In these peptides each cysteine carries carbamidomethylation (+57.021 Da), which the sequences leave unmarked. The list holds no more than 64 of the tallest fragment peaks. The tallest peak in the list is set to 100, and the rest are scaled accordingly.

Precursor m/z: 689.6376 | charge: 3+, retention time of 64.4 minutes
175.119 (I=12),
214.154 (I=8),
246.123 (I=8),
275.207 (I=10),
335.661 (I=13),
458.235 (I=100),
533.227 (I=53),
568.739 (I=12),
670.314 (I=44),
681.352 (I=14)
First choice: TVHHM[Oxidation]QDEAANFPDPADR
Est. probability: 0.90
Mods: oxidation on M5 | Molecular formula: C86H127N27O31S | Monoisotopic mass: 2065.8912 Da | Mass error: -0.1 ppm | Bonds covered: 5 of 17 | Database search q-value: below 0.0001 | Source protein: RNA polymerase-binding transcription factor DksA (dksA, G3XD14) | Position in protein: 55-72 | Species: Pseudomonas aeruginosa | Precursor neutral mass: 2065.891 Da
Peak identities:
175.12,y1 +R
458.24,y4 +PAD
670.31,y6 +PD
335.66,y6²⁺
533.23,b9²⁺
568.74,b10²⁺ +A

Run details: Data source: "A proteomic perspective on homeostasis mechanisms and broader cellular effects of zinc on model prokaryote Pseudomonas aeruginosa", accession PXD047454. The sample derives from Pseudomonas aeruginosa PAO1. Proteins were digested with trypsin. Analysis was carried out on Q Exactive.